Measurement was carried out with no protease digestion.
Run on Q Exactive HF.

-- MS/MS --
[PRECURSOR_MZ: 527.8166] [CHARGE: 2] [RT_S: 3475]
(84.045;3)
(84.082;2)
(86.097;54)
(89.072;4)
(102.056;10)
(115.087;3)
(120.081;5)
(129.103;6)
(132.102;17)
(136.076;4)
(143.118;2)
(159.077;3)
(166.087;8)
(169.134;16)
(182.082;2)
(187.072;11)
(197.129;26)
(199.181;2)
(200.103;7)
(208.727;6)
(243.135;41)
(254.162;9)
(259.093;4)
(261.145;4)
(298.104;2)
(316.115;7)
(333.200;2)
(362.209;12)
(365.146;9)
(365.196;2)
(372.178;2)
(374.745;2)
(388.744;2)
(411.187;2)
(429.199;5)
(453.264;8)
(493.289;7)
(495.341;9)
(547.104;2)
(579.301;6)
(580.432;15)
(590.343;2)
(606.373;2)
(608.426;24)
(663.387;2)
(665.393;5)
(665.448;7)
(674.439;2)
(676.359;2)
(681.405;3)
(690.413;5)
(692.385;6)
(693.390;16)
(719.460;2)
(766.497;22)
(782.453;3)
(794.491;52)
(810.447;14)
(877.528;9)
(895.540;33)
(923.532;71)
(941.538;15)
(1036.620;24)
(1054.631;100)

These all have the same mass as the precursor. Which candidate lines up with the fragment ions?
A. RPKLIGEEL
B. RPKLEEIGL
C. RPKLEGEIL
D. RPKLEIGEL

A fits best.

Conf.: confident
Ion assignments:
84.045,imm. E-H2O
84.082,imm. K-NH3
86.097,imm. L/I
102.056,imm. E
132.102,y1
159.077,internal-GE-CO
187.072,internal-GE
243.135,y2-H2O
254.162,b2
259.093,internal-EE
261.145,y2
298.104,internal-GEE-H2O
316.115,internal-GEE
372.178,y3-H2O
388.744,b7-H2O 2+
429.199,y4-H2O
453.264,b8-H2O 2+
495.341,b4
580.432,a5
608.426,b5
665.448,b6
766.497,a7
794.491,b7
895.540,a8
923.532,b8
1054.631,precursor